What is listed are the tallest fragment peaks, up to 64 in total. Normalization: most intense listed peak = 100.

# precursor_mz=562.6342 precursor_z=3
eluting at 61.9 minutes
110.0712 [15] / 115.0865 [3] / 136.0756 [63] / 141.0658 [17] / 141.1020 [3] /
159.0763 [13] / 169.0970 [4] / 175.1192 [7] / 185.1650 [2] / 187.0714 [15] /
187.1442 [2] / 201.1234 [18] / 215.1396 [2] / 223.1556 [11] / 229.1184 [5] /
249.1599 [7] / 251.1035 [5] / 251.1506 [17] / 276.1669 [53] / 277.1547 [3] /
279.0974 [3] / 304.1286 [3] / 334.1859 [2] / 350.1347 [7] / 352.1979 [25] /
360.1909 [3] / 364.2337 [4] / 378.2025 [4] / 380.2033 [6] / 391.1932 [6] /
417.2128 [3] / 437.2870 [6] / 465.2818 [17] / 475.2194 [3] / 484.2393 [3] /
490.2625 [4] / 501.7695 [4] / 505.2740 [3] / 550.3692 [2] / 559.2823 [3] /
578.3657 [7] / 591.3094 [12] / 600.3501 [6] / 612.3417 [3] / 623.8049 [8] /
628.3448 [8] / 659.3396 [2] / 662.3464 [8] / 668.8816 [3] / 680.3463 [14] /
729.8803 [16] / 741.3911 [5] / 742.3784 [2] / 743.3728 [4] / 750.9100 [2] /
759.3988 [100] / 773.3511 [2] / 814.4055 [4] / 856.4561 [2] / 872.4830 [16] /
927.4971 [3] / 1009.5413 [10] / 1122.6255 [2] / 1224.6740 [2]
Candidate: ADYLTLHIPATVDTR
ID confidence: 99%
Elemental formula: C75H120N20O24
Protein: D-3-phosphoglycerate dehydrogenase (GQ588_05740, A0A857DFX1)
Position in protein: 193-207
Precursor neutral mass: 1684.881 Da
Stretches of unproven order: A1-D2
Ion assignments:
110.0712 [15] <imm H> / 115.0865 [3] <?> / 136.0756 [63] <imm Y> / 141.0658 [17] <?> / 141.1020 [3] <internal-PA-CO> /
159.0763 [13] <a2+> / 169.0970 [4] <internal-PA> / 175.1192 [7] <y1+> / 185.1650 [2] <?> / 187.0714 [15] <b2+> /
187.1442 [2] <internal-LT-CO> / 201.1234 [18] <internal-TV> / 215.1396 [2] <internal-LT> / 223.1556 [11] <internal-LH-CO> / 229.1184 [5] <?> /
249.1599 [7] <internal-YL-CO> / 251.1035 [5] <internal-DY-CO> / 251.1506 [17] <internal-LH> / 276.1669 [53] <y2+> / 277.1547 [3] <internal-YL> /
279.0974 [3] <internal-DY> / 304.1286 [3] <?> / 334.1859 [2] <internal-TLH-H2O> / 350.1347 [7] <b3+> / 352.1979 [25] <internal-TLH> /
360.1909 [3] <internal-YLT-H2O> / 364.2337 [4] <internal-LHI> / 378.2025 [4] <internal-YLT> / 380.2033 [6] <y7++> / 391.1932 [6] <y3+> /
417.2128 [3] <?> / 437.2870 [6] <?> / 465.2818 [17] <internal-LTLH> / 475.2194 [3] <?> / 484.2393 [3] <internal-PATVD> /
490.2625 [4] <y4+> / 501.7695 [4] <?> / 505.2740 [3] <y9++> / 550.3692 [2] <?> / 559.2823 [3] <?> /
578.3657 [7] <?> / 591.3094 [12] <y5+> / 600.3501 [6] <?> / 612.3417 [3] <y11++> / 623.8049 [8] <?> /
628.3448 [8] <?> / 659.3396 [2] <b6-H2O+> / 662.3464 [8] <y6+> / 668.8816 [3] <y12++> / 680.3463 [14] <?> /
729.8803 [16] <?> / 741.3911 [5] <y7-H2O+> / 742.3784 [2] <y7-NH3+> / 743.3728 [4] <?> / 750.9100 [2] <?> /
759.3988 [100] <y7+> / 773.3511 [2] <?> / 814.4055 [4] <b7+> / 856.4561 [2] <?> / 872.4830 [16] <y8+> /
927.4971 [3] <b8+> / 1009.5413 [10] <y9+> / 1122.6255 [2] <y10+> / 1224.6740 [2] <?>

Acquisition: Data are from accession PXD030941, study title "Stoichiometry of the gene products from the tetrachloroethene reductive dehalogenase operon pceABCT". Biological source: Dehalobacter restrictus. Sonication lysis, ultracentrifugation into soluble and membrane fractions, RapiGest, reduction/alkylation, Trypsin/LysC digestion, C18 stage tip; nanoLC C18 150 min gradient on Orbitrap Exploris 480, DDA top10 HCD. Proteolytic enzyme: trypsin. Instrument and fragmentation method: Orbitrap Exploris 480, HCD.